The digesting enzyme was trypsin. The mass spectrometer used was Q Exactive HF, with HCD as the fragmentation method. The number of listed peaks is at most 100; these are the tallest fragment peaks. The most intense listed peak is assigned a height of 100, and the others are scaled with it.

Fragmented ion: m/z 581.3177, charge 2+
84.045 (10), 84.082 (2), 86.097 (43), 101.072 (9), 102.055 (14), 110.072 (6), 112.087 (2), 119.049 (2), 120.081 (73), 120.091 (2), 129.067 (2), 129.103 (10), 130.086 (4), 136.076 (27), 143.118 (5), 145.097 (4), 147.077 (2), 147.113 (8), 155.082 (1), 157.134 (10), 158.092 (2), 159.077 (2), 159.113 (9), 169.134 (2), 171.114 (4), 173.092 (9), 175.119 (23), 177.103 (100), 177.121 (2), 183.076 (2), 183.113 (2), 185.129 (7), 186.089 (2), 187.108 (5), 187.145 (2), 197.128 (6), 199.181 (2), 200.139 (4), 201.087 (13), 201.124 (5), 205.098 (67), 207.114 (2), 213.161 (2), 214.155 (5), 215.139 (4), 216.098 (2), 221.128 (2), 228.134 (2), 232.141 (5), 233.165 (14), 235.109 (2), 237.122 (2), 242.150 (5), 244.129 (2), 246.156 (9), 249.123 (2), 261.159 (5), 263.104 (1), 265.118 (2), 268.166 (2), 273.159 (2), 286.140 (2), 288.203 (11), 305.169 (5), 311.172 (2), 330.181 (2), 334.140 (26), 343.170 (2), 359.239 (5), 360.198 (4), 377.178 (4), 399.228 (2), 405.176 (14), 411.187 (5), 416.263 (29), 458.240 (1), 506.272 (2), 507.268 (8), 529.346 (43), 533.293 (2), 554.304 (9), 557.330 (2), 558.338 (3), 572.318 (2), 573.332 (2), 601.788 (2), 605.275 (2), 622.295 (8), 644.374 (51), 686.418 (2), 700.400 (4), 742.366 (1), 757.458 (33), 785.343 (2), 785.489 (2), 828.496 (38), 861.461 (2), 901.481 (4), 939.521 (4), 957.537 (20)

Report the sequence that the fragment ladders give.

Precursor (2+) at m/z 581.3177: neutral mass 1160.621 Da.

The y ladder begins at 19.018 (water plus a proton) and is read from the C-terminus:
y1 175.119: +156.101 = R
y2 246.156: +71.037 = A
y3 359.239: +113.083 = L/I
y4 416.263: +57.024 = G
y5 529.346: +113.083 = L/I
y6 644.374: +115.028 = D
y7 757.458: +113.084 = L/I
y8 828.496: +71.038 = A
y9 957.537: +129.041 = E
Delta (MH+ - last y): 204.09 = a gap (could be F + G, in either order)

b ladder as read from the N-terminus, with a proton (1.007) as the base:
b2 205.098: +204.091 = a gap (could be F + G, in either order)
b3 334.140: +129.042 = E
b4 405.176: +71.036 = A

So far the sequence reads <gap 204.091>EALDLGLAR, with masses in place of the unread parts. L stands for leucine or isoleucine, which have the same mass.

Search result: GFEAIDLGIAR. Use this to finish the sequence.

204.091 = GF (calculated 204.090)
Total: 1160.619 Da calculated, 1160.621 Da from the precursor.

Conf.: confident, 99%
Explained peaks:
ion	m/z
imm E-H2O	84.05
imm L/I	86.10
imm E	102.06
imm R-NH3	112.09
imm F	120.08
internal LG-CO	143.12
internal AI-CO	157.13
y1-NH3	158.09
internal LG	171.11
internal EA-CO	173.09
y1	175.12
a2	177.10
internal EA-H2O	183.08
internal AI	185.13
internal EA	201.09
b2	205.10
internal GIA	242.15
y2	246.16
internal DLG	286.14
b3	334.14
y3	359.24
internal IDLG	399.23
b4	405.18
y4	416.26
y5	529.35
precursor-H2O++	572.32
y6	644.37
y7	757.46
y8	828.50
y9-H2O	939.52
y9	957.54